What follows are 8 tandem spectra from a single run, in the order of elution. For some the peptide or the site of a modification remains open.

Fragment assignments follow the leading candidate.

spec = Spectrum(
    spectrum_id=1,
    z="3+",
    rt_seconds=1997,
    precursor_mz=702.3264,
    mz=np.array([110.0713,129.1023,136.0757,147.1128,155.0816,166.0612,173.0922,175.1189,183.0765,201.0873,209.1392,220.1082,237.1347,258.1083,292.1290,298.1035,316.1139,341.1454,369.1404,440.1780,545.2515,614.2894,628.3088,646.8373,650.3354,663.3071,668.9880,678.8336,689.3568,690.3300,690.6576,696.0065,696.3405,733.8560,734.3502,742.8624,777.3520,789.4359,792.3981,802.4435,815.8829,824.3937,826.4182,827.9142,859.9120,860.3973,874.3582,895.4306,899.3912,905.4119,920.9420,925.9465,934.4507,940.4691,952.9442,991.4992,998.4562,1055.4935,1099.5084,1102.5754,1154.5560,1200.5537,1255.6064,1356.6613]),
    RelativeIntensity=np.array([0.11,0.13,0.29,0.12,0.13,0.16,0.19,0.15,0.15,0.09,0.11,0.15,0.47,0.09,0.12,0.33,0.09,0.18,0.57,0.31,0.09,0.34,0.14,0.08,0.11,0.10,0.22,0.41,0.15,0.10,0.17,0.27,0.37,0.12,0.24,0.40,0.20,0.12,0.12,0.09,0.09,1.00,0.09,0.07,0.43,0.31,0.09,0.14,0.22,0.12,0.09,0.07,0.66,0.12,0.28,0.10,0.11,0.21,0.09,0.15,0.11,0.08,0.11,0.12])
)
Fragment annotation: no assignments
What it could be: unassigned
Measured neutral mass: 2103.957 Da

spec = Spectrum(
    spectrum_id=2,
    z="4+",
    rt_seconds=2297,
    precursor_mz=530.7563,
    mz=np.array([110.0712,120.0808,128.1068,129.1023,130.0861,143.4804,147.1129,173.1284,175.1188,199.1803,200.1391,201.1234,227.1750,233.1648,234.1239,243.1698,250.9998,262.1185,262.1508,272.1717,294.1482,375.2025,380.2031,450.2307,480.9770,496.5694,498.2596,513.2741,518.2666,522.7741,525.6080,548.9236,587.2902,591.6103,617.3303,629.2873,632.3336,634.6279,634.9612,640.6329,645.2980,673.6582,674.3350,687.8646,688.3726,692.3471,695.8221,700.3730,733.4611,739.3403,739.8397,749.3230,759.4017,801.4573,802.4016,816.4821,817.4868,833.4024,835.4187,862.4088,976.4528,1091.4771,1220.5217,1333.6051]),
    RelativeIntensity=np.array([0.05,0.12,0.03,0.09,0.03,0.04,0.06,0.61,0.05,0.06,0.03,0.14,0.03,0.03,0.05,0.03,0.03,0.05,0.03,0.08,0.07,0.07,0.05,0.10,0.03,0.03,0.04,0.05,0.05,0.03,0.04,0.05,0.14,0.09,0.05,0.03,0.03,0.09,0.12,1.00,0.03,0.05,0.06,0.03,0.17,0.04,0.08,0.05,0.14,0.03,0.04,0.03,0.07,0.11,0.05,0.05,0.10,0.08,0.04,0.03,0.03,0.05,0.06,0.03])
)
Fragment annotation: y1 +R at 175.1188; y2 +S at 262.1508; y4 +TS at 450.2307; y5 +H at 587.2902; y5^2+ at 294.1482; y6 +I at 700.3730; y14^3+ at 548.9236; y15^3+ +Q at 591.6103; y16^3+ +F at 640.6329; y17^3+ +V at 673.6582; b2 +TV at 201.1234; a2 at 173.1284; int VFQ at 375.2025; immonium H at 110.0712; immonium F at 120.0808
What it could be: {"TVFQSRDDINDEIHTSSR": "99%"}
Elemental formula: C87H138N28O34
Theoretical neutral mass: 2118.9930 Da
Source protein: Condensin complex subunit capg-1 (capg-1, G5EFJ4)
Measured neutral mass: 2118.996 Da
Residues whose order the peaks leave open: S5-E12, T15-S16

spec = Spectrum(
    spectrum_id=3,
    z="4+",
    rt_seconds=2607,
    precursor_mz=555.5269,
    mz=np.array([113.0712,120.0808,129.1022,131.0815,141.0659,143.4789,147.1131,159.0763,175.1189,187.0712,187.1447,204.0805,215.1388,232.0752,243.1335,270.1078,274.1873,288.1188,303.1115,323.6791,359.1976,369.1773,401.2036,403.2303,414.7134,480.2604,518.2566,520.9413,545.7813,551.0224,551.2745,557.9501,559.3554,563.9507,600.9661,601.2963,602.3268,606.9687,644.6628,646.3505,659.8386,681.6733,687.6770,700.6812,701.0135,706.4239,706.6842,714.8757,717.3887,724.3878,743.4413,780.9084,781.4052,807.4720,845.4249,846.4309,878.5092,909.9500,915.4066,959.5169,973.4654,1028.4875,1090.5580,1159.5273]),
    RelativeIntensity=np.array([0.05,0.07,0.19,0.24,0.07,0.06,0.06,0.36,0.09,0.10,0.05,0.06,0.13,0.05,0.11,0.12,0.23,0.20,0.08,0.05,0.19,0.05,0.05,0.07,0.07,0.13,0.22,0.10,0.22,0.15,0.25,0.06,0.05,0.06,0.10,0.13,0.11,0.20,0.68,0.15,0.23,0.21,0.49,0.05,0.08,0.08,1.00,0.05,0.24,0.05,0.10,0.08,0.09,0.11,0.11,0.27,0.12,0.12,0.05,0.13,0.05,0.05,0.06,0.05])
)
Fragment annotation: y1 +R at 175.1189; y2 +V at 274.1873; y3 +E at 403.2303; y4 +D at 518.2566; y5 +K at 646.3505; y5^2+ at 323.6791; y6 +A at 717.3887; y6^2+ at 359.1976; y7 +E at 846.4309; y8 +L at 959.5169; y8^2+ at 480.2604; y9 +M at 1090.5580; y9^2+ at 545.7813; y10^2+ +I at 602.3268; y11^2+ +D at 659.8386; y13^2+ +NK at 780.9084; y13^3+ at 520.9413; y14^2+ +E at 845.4249; y14^3+ at 563.9507; y15^2+ +E at 909.9500; y15^3+ at 606.9687; y16^3+ +L at 644.6628; y17^3+ +E at 687.6770; y18^3+ +G at 706.6842; b2 +TG at 159.0763; b3 +E at 288.1188; b4 +L at 401.2036; b17^2+ at 973.4654; y7-H2O^2+ at 414.7134; y12-H2O^2+ at 714.8757; b2-H2O at 141.0659; b3-H2O at 270.1078; a2 at 131.0815; parent-H2O^4+ at 551.0224; parent-NH3^4+ at 551.2745; int GE at 187.0712; int EL-CO at 215.1388; int EL at 243.1335; y13^2+ isotope at 781.4052
What it could be: {"TGELEENKDIMLEAKDEVR": "99%"}
Elemental formula: C92H155N25O36S
Theoretical neutral mass: 2218.0787 Da
Source protein: Chromosome condensation protein dpy-27 (dpy-27, P48996)
Measured neutral mass: 2218.078 Da
Residues whose order the peaks leave open: N7-K8

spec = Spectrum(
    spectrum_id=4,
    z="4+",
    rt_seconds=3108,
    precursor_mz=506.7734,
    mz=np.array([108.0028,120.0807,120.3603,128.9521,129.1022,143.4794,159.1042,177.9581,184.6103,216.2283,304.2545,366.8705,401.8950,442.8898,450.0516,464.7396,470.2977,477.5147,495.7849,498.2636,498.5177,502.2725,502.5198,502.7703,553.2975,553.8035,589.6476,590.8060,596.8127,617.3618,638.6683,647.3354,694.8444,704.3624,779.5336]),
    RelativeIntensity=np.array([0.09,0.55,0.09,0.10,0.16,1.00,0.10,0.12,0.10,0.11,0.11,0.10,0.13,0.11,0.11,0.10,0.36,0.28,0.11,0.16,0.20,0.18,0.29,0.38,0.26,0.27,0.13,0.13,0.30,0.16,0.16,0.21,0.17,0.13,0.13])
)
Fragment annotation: y8^2+ at 495.7849; y9^2+ +D at 553.2975; y10^2+ +S at 596.8127; y11^2+ +T at 647.3354; y12^2+ +N at 704.3624; b4 at 470.2977; b5 +F at 617.3618; y1-H2O at 129.1022; parent-H2O^4+ at 502.2725; parent-NH3^4+ at 502.5198; immonium F at 120.0807; parent-NH3^4+ isotope at 502.7703; y9^2+ isotope at 553.8035
What it could be: {"KLEVFNTSDTLESKVWK": "90%"}
Elemental formula: C92H146N22O29
Theoretical neutral mass: 2023.0626 Da
Source protein: Condensin complex subunit dpy-26 (dpy-26, G5EGE9)
Measured neutral mass: 2023.064 Da
Residues whose order the peaks leave open: K1-V4, T10-K17

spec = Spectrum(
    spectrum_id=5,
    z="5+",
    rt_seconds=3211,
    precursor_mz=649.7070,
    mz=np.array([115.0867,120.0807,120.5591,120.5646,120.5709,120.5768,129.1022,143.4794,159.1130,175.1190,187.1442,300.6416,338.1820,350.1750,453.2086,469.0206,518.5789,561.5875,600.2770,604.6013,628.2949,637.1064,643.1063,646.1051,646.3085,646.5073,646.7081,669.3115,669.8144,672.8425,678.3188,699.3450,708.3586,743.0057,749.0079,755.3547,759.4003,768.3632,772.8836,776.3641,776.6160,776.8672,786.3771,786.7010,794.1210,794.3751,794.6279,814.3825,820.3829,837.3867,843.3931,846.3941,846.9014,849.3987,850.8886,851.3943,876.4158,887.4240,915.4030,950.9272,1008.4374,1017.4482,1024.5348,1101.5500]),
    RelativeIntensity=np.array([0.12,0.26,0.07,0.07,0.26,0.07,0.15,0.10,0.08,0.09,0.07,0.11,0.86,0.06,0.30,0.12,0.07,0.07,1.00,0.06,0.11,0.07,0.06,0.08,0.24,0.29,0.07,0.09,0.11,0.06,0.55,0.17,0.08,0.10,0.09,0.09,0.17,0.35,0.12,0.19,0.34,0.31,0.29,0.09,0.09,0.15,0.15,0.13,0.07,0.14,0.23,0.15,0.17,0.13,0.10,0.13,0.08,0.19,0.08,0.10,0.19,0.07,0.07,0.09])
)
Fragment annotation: y1 +R at 175.1190; y2 +Y at 338.1820; y3 +D at 453.2086; y4 +F at 600.2770; y4^2+ at 300.6416; y5 +V at 699.3450; y5^2+ at 350.1750; y6 +S at 786.3771; y7 +T at 887.4240; y9 +TL at 1101.5500; y11^2+ +DK at 672.8425; y12^2+ +A at 708.3586; y13^2+ +E at 772.8836; y14^2+ +M(ox) at 846.3941; b13^2+ at 678.3188; b15^3+ +PT at 518.5789; b16^2+ +M(ox) at 850.8886; b17^2+ +E at 915.4030; b18^2+ +A at 950.9272; b19^2+ +D at 1008.4374; b21^3+ +KT at 749.0079; b22^3+ +L at 786.7010; b23^3+ +T at 820.3829; b24^3+ +S at 849.3987; y6-H2O at 768.3632; y14-H2O^2+ at 837.3867; b13-H2O^2+ at 669.3115; b13-NH3^2+ at 669.8144; a2 at 115.0867; parent-H2O^5+ at 646.1051; parent-NH3^5+ at 646.3085; immonium F at 120.0807; parent-NH3^5+ isotope at 646.5073; parent-NH3^5+ 2nd isotope at 646.7081; y14^2+ isotope at 846.9014; b16^2+ isotope at 851.3943
What it could be: {"AADDRNETGRPATPTM(ox)EADKTLTSVFDYR": "99%"}
Elemental formula: C135H214N40O51S
Theoretical neutral mass: 3243.5102 Da
Source protein: Condensin complex subunit dpy-26 (dpy-26, G5EGE9)
Measured neutral mass: 3243.499 Da
Residues whose order the peaks leave open: A1-T13, P14-T15

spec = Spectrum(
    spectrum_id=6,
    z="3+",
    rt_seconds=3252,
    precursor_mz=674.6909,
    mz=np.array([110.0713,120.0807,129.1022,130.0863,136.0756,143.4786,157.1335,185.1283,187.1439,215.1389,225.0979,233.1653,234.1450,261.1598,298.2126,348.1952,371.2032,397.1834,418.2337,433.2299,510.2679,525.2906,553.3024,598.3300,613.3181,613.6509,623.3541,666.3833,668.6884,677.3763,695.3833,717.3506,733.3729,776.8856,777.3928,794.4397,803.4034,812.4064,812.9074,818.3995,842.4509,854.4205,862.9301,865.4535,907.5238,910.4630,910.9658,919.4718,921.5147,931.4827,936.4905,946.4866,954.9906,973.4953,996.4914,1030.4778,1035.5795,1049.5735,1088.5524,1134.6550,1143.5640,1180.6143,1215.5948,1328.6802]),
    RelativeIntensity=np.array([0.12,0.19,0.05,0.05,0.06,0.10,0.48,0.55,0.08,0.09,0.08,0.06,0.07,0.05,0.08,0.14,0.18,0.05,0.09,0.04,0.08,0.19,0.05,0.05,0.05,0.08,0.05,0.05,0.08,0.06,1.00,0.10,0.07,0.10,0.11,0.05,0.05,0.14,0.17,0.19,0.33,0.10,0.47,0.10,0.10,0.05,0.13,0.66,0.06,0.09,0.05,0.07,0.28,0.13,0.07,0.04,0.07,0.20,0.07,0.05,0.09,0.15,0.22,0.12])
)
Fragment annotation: y2 +SK at 234.1450; y3 +H at 371.2032; y5 +NI at 598.3300; y6 +P at 695.3833; y6^2+ at 348.1952; y7 +F at 842.4509; y8 +M at 973.4953; y10 +NQ at 1215.5948; y11 +I at 1328.6802; y12^2+ +H at 733.3729; y13^2+ +S at 776.8856; y14^2+ +A at 812.4064; y15^2+ +T at 862.9301; y16^2+ +L at 919.4718; y16^3+ at 613.3181; y17^2+ +A at 954.9906; b2 +LA at 185.1283; b3 +L at 298.2126; b9 at 921.5147; b10 +Q at 1049.5735; b10^2+ at 525.2906; b11 +M at 1180.6143; y1-H2O at 129.1022; y1-NH3 at 130.0863; y6-H2O at 677.3763; y14-H2O^2+ at 803.4034; y15-NH3^2+ at 854.4205; y16-H2O^2+ at 910.4630; y16-NH3^2+ at 910.9658; a2 at 157.1335; parent-H2O^3+ at 668.6884; int LT-CO at 187.1439; int LT at 215.1389; int SH at 225.0979; int TASH at 397.1834; immonium H at 110.0713; immonium F at 120.0807; y16^3+ isotope at 613.6509; y13^2+ isotope at 777.3928; y14^2+ isotope at 812.9074
What it could be: {"LALTASHINQMFPNIHSK": "99%"}
Elemental formula: C90H144N26O25S
Theoretical neutral mass: 2021.0517 Da
Source protein: Condensin complex subunit dpy-26 (dpy-26, G5EGE9)
Measured neutral mass: 2021.051 Da
Residues whose order the peaks leave open: N14-I15, S17-K18

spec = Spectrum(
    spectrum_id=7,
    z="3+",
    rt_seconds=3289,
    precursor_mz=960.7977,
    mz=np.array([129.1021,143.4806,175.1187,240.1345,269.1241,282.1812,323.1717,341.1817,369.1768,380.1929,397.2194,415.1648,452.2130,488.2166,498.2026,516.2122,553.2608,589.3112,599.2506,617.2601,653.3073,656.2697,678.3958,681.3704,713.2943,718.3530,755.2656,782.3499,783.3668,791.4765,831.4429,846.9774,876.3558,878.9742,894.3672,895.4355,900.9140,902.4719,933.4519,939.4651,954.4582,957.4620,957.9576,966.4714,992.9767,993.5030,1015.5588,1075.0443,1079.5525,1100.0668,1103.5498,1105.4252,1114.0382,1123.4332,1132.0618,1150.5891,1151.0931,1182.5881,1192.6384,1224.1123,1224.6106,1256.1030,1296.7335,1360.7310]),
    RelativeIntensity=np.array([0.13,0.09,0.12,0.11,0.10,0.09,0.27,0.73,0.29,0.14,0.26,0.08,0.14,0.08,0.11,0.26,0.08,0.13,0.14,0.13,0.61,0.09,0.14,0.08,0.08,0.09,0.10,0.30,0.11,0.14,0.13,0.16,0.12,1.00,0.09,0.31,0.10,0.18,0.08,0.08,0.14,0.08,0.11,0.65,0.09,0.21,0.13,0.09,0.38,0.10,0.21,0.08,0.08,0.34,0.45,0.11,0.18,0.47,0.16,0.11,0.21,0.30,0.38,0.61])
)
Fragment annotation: y1 +R at 175.1187; y5 at 653.3073; y6 +E at 782.3499; y7 +L at 895.4355; y8 +A at 966.4714; y9 +I at 1079.5525; y10 +L at 1192.6384; y12 +PA at 1360.7310; y16^2+ at 878.9742; y19^2+ +YND at 1075.0443; y20^2+ +G at 1103.5498; y21^2+ +G at 1132.0618; y22^2+ +T at 1182.5881; y5-CH4SO at 589.3112; y6-CH4SO at 718.3530; y8-CH4SO at 902.4719; y9-CH4SO at 1015.5588; y12-CH4SO at 1296.7335; y16-CH4SO^2+ at 846.9774; y21-CH4SO^2+ at 1100.0668; y22-CH4SO^2+ at 1150.5891; b4-NH3 at 369.1768; int PGN at 269.1241; int PAL at 282.1812; int PGNK at 397.2194; y22-CH4SO^2+ isotope at 1151.0931
What it could be: {"TNGIMTGGYNDPGNKPALIALEPM(ox)YAR": "90%"}
Elemental formula: C125H198N34O40S2
Theoretical neutral mass: 2879.3946 Da
Source protein: Mitotic chromosome and X-chromosome-associated protein mix-1 (mix-1, Q09591)
Measured neutral mass: 2879.371 Da
Residues whose order the peaks leave open: T1-M5, Y9-D11, P12-K15, P16-A17, P23-A26

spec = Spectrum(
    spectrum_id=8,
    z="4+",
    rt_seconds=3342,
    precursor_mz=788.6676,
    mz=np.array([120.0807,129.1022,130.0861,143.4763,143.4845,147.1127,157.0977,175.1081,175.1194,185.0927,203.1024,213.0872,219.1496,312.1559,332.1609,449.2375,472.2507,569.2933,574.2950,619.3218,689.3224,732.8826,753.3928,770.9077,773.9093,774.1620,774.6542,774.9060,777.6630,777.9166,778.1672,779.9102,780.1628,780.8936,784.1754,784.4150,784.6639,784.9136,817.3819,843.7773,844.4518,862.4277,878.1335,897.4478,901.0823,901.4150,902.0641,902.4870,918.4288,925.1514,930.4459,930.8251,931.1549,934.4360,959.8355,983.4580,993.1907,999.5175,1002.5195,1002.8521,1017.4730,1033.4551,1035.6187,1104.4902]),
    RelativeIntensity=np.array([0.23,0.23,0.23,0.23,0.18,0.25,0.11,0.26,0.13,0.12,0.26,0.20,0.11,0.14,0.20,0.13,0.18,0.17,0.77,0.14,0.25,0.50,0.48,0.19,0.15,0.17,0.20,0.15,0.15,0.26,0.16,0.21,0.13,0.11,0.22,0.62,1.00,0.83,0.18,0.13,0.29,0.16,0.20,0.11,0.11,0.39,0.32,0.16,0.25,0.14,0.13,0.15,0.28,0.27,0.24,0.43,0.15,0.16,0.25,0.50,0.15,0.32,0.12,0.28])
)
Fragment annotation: y1 +K at 147.1127; y4 +SSQ at 449.2375; y15^2+ at 844.4518; b12^2+ at 732.8826; b22^3+ at 878.1335; b24^3+ +AS at 930.8251; b25^3+ +S at 959.8355; b26^3+ +Q at 1002.5195; y1-H2O at 129.1022; y1-NH3 at 130.0861; parent-H2O^4+ at 784.1754; parent-NH3^4+ at 784.4150; parent-NH3^4+ isotope at 784.6639; parent-NH3^4+ 2nd isotope at 784.9136; b24^3+ isotope at 931.1549; b26^3+ isotope at 1002.8521
What it could be: {"RPQIEAQQRELDALNRELQLTEASSQK": "60%", "anything else": "40%"}
Measured neutral mass: 3150.641 Da

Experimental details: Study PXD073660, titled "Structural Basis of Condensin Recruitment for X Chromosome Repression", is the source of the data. Organism(s): Caenorhabditis elegans. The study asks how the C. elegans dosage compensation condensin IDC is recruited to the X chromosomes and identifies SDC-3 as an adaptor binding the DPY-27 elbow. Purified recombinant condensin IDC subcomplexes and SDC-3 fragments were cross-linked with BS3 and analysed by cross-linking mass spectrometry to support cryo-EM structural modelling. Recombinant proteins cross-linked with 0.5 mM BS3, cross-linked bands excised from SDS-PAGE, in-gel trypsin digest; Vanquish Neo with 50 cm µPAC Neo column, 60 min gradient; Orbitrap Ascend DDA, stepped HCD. Sample conditions: treatment: BS3 cross-linking; dose: 0.5 mM BS3; extract: in-gel trypsin digest of cross-linked bands. The proteins had been digested by trypsin. Recorded on Orbitrap Ascend.